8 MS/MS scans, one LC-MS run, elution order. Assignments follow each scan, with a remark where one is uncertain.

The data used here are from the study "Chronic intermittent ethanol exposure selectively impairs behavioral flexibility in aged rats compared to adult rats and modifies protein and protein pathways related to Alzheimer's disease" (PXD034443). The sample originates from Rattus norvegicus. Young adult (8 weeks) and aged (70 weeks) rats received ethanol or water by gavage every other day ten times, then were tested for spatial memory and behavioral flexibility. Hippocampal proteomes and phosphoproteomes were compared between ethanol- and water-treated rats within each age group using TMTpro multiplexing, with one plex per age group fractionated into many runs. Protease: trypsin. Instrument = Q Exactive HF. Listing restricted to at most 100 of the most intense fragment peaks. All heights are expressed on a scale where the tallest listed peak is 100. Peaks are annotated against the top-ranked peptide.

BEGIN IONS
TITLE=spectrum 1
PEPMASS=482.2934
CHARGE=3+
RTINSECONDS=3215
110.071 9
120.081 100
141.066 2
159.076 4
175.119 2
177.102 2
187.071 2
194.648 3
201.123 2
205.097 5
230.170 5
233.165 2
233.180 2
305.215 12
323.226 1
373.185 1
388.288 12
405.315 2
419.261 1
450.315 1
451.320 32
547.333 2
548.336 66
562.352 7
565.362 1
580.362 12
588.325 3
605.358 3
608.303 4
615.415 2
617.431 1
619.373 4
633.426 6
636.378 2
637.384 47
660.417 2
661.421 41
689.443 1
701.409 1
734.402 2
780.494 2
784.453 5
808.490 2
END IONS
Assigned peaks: y1 +K[+304.2071] = 451.320; y2 +E = 580.362; y3 +G = 637.384; y4 +F = 784.453; b2 +K[+304.2071]D = 548.336; b3 +L = 661.421; b4 +F = 808.490; y2-H2O = 562.352; y3-H2O = 619.373; a1 = 405.315; a3 = 633.426; a4 = 780.494; internal GE-CO = 159.076; internal FG-CO = 177.102; internal GE = 187.071; internal FG = 205.097; imm(F) = 120.081; intact tag = 305.215
Suggested sequence: K[+304.2071]DLFGEK[+304.2071] (prob. 80%)

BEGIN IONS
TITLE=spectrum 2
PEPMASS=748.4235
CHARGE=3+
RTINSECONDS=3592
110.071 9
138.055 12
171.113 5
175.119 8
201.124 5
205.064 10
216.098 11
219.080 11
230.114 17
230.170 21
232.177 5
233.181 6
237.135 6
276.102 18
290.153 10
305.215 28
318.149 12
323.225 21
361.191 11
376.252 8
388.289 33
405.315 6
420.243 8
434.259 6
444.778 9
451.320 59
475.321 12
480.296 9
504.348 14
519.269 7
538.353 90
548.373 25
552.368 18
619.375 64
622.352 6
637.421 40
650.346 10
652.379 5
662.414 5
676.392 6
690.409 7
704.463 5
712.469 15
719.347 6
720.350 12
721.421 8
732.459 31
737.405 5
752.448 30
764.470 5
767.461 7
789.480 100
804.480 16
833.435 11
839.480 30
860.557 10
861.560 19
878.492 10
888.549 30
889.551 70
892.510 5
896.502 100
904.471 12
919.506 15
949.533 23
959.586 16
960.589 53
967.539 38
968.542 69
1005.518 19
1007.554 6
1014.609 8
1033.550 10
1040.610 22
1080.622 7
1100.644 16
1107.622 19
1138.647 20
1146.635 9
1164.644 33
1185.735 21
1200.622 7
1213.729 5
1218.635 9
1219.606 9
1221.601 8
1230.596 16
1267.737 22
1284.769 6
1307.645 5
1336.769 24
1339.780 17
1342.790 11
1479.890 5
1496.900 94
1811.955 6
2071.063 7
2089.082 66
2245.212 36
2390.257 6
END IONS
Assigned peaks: y1 +K[+304.2071] = 451.320; y2 +S = 538.353; y3 +V = 637.421; y4 +D = 752.448; y5 +S = 839.480; y5++ = 420.243; y6 +G = 896.502; y7 +A = 967.539; y8 +I = 1080.622; b2 +K[+304.2071]A = 504.348; b3 +D = 619.375; b4 +I = 732.459; b5 +G = 789.480; b6 +V = 888.549; b6++ = 444.778; b7 +A = 959.586; b7++ = 480.296; y6-H2O = 878.492; y7-H2O = 949.533; b13-H2O++ = 737.405; a1 = 405.315; a4 = 704.463; a6 = 860.557; internal AGS = 216.098; internal AM[+15.9949]G = 276.102; internal VAM[+15.9949] = 318.149; intact tag = 305.215
Suggested sequence: K[+304.2071]ADIGVAM[+15.9949]GIAGSDVSK[+304.2071] (prob. 99%)

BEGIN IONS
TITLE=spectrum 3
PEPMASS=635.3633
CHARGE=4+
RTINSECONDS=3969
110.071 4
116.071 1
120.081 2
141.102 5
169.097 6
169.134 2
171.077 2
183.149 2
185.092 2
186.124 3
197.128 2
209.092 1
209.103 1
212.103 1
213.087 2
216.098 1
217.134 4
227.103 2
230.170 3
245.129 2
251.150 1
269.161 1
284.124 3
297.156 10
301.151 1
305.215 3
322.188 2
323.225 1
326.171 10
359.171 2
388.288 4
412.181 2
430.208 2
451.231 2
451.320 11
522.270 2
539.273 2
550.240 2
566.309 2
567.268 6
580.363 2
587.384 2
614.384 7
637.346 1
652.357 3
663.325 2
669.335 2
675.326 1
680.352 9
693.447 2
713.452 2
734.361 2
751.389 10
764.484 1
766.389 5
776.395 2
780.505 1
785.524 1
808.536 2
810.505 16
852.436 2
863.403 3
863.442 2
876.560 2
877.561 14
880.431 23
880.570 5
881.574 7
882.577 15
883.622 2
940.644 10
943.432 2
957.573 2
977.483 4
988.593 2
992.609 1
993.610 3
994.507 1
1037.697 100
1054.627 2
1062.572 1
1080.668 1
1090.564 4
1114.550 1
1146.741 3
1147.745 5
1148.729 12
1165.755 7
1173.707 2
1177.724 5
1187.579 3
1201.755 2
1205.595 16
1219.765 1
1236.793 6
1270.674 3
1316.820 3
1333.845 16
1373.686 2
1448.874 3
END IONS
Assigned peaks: y1 +K[+304.2071] = 451.320; y2 +K[+304.2071] = 883.622; y3 +G = 940.644; y4 +P = 1037.697; y5 +Q = 1165.755; y6 +A = 1236.793; y7 +P = 1333.845; y8 +D = 1448.874; b2 +NP = 212.103; b3 +F = 359.171; b4 +A = 430.208; b5 +H = 567.268; b6 +L = 680.352; b7 +A = 751.389; b8 +E = 880.431; b9 +P = 977.483; b10 +L = 1090.564; b11 +D = 1205.595; b13 +PA = 1373.686; y5-NH3 = 1148.729; y6-NH3 = 1219.765; y7-NH3 = 1316.820; b5-NH3 = 550.240; b6-NH3 = 663.325; b7-NH3 = 734.361; b8-NH3 = 863.403; b11-H2O = 1187.579; a5 = 539.273; a6 = 652.357; a8 = 852.436; a10 = 1062.572; internal PA-CO = 141.102; internal PA = 169.097; internal DP-CO = 185.092; internal EP-H2O = 209.092; internal AH = 209.103; internal DP = 213.087; internal PF-CO = 217.134; internal EP = 227.103; internal PF = 245.129; internal HL = 251.150; internal DPA = 284.124; internal PAQ = 297.156; internal AHL = 322.188; internal PLD = 326.171; internal DPAQ = 412.181; internal HLAE = 451.231; internal PFAHL = 566.309; internal PGK[+304.2071] = 587.384; internal PFAHLA = 637.346; imm(H) = 110.071; imm(F) = 120.081; intact tag = 305.215
Suggested sequence: NPFAHLAEPLDPAQPGK[+304.2071]K[+304.2071] (prob. 99%)

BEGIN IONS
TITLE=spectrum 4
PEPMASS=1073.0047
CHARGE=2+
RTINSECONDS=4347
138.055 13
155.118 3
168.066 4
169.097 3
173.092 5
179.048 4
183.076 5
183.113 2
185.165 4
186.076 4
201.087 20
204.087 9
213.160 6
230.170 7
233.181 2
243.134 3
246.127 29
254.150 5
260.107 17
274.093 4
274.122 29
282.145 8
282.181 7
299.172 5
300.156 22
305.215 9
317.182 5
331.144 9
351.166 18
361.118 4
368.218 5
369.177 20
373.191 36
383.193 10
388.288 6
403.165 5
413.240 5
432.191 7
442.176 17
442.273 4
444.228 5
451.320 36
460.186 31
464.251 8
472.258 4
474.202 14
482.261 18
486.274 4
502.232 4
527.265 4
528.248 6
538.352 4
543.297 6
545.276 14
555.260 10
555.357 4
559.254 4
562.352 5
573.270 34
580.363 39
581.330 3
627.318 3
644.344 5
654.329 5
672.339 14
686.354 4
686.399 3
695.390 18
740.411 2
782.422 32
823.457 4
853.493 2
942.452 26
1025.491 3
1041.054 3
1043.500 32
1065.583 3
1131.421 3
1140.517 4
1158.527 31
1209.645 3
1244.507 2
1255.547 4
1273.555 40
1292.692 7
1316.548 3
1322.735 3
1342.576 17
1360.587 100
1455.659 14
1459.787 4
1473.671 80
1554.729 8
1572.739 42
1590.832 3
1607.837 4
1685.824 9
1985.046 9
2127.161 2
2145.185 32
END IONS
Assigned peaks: y1 +K[+304.2071] = 451.320; y2 +E = 580.363; y3 +D = 695.390; y4 +S = 782.422; y5 +C[+57.0215] = 942.452; y6 +T = 1043.500; y7 +D = 1158.527; y8 +D = 1273.555; y9 +S = 1360.587; y10 +L = 1473.671; y11 +V = 1572.739; y12 +I = 1685.824; b2 +EA = 201.087; b3 +V = 300.156; b4 +C[+57.0215] = 460.186; b5 +I = 573.270; b6 +V = 672.339; y2-H2O = 562.352; y6-H2O = 1025.491; y7-H2O = 1140.517; y8-H2O = 1255.547; y9-H2O = 1342.576; y10-H2O = 1455.659; y11-H2O = 1554.729; b2-H2O = 183.076; b3-H2O = 282.145; b4-H2O = 442.176; b5-H2O = 555.260; b6-H2O = 654.329; a2 = 173.092; a4 = 432.191; a5 = 545.276; a6 = 644.344; internal IV-CO = 185.165; internal IV = 213.160; internal C[+57.0215]I-CO = 246.127; internal VC[+57.0215] = 260.107; internal C[+57.0215]I = 274.122; internal AVC[+57.0215] = 331.144; internal VC[+57.0215]I = 373.191; internal AVC[+57.0215]I = 444.228; internal VC[+57.0215]IV = 472.258; internal C[+57.0215]IVL = 486.274; intact tag = 305.215
Suggested sequence: EAVC[+57.0215]IVLSDDTC[+57.0215]SDEK[+304.2071] (prob. 99%)

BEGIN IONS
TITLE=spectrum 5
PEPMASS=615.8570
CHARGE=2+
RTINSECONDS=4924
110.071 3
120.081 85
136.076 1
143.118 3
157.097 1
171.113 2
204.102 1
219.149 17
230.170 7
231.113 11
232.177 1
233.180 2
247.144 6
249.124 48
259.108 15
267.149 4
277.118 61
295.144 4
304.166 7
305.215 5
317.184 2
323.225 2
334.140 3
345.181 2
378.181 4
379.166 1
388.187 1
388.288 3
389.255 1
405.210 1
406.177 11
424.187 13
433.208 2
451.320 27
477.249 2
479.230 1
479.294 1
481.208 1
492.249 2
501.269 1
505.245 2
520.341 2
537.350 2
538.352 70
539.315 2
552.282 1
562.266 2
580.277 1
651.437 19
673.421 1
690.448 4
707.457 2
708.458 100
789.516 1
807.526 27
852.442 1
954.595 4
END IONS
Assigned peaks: y1 +K[+304.2071] = 451.320; y2 +S = 538.352; y3 +L = 651.437; y4 +G = 708.458; y5 +V = 807.526; y6 +F = 954.595; b2 +EF = 277.118; b3 +F = 424.187; b5 +VG = 580.277; y2-H2O = 520.341; y4-H2O = 690.448; y5-H2O = 789.516; b2-H2O = 259.108; b3-H2O = 406.177; b4-H2O = 505.245; b5-H2O = 562.266; a2 = 249.124; a5 = 552.282; internal GL-CO = 143.118; internal VG = 157.097; internal GL = 171.113; internal FV-CO = 219.149; internal FV = 247.144; internal FF-CO = 267.149; internal FF = 295.144; internal FVG = 304.166; imm(F) = 120.081; intact tag = 305.215
Suggested sequence: EFFVGLSK[+304.2071] (prob. 99%)

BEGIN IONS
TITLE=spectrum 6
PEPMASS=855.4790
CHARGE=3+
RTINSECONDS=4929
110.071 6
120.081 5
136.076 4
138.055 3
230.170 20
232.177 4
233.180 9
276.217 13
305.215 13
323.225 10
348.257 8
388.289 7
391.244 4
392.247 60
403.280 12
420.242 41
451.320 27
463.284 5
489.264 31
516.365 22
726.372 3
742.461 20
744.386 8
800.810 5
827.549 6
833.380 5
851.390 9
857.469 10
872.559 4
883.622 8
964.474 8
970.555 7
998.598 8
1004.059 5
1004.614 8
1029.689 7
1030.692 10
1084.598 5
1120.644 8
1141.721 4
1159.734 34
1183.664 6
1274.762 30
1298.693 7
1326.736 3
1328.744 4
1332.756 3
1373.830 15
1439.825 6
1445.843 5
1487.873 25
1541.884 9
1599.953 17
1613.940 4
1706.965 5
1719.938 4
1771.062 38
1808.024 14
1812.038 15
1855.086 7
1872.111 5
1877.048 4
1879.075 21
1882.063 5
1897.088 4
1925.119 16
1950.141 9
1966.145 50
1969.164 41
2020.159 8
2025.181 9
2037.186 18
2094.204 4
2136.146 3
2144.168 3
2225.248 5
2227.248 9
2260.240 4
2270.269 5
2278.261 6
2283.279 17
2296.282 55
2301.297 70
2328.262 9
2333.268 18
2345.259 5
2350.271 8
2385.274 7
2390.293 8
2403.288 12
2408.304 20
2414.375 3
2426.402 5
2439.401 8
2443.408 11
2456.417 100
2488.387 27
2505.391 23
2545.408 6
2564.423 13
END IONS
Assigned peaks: y1 +K[+304.2071] = 451.320; y2 +K[+304.2071] = 883.622; y3 +F = 1030.692; y4 +E = 1159.734; y5 +D = 1274.762; y6 +V = 1373.830; y7 +N = 1487.873; y10 +GIL = 1771.062; y11 +T = 1872.111; b1 +[+304.2071]-D = 420.242; b5 = 851.390; b6 +I = 964.474; y4-H2O = 1141.721; y11-NH3 = 1855.086; b5-H2O = 833.380; a1 = 392.247; parent = 2564.423; imm(F) = 120.081; intact tag = 305.215
Suggested sequence: [+304.2071]-DC[+57.0215]P[+15.9949]TGILNVDEFK[+304.2071]K[+304.2071] (prob. 75%)

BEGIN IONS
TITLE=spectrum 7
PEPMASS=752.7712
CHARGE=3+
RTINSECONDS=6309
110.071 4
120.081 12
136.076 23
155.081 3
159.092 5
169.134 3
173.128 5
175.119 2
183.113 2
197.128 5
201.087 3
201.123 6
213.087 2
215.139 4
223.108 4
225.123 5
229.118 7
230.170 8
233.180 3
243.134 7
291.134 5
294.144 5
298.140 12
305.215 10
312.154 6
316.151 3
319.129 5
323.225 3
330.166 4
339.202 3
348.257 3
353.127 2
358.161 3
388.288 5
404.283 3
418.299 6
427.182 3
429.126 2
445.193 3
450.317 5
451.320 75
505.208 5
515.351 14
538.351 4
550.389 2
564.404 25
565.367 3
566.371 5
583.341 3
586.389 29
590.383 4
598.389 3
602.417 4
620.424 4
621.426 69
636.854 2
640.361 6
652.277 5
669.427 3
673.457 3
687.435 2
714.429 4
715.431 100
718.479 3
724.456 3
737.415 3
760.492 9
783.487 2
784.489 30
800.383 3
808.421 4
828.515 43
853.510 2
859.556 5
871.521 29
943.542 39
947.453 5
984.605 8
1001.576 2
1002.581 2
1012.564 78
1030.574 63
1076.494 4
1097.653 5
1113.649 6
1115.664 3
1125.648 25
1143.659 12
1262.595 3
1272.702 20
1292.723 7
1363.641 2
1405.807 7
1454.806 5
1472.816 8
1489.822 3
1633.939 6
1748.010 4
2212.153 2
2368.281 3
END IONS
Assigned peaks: y1 +K[+304.2071] = 451.320; y2 +I = 564.404; y3 +G = 621.426; y4 +Y = 784.489; y5 +S = 871.521; y6 +L = 984.605; y7 +E = 1113.649; b2 +[+304.2071]-PL = 515.351; b3 +A = 586.389; b4 +E = 715.431; b5 +I = 828.515; b6 +D = 943.542; b7 +S = 1030.574; b8 +I = 1143.659; b9 +E = 1272.702; b11 +LS = 1472.816; y5-H2O = 853.510; b7-H2O = 1012.564; b8-H2O = 1125.648; b11-H2O = 1454.806; a4 = 687.435; a7 = 1002.581; a8 = 1115.664; internal SI-CO = 173.128; internal SI-H2O = 183.113; internal AE = 201.087; internal SI = 201.123; internal EI-CO = 215.139; internal EI-H2O = 225.123; internal ID = 229.118; internal EI = 243.134; internal IDS-H2O = 298.140; internal SIE-H2O = 312.154; internal IDS = 316.151; internal SIE = 330.166; internal EID = 358.161; internal EIDS = 445.193; imm(Y) = 136.076; intact tag = 305.215
Suggested sequence: [+304.2071]-PLAEIDSIELSYGIK[+304.2071] (prob. 98%)

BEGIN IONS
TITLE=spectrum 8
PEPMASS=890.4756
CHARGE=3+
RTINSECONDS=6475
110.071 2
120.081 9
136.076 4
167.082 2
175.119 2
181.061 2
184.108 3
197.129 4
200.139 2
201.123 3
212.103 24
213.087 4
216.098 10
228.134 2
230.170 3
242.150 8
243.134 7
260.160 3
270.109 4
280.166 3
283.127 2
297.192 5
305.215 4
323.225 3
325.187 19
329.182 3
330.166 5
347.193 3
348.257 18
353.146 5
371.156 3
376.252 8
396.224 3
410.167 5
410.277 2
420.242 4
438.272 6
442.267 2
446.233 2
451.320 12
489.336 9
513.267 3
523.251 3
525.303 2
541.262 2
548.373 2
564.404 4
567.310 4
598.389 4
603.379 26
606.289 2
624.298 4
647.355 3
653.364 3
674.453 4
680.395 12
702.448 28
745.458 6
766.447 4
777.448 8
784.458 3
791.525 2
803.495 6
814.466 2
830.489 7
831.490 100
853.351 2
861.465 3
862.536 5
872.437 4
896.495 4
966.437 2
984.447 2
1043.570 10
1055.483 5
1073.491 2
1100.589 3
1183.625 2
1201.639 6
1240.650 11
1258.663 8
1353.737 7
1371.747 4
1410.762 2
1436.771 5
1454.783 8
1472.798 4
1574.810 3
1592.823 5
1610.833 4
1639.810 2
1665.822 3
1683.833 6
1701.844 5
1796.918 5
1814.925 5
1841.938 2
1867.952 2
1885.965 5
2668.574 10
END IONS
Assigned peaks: nothing assigned
Suggested sequence: no peptide assigned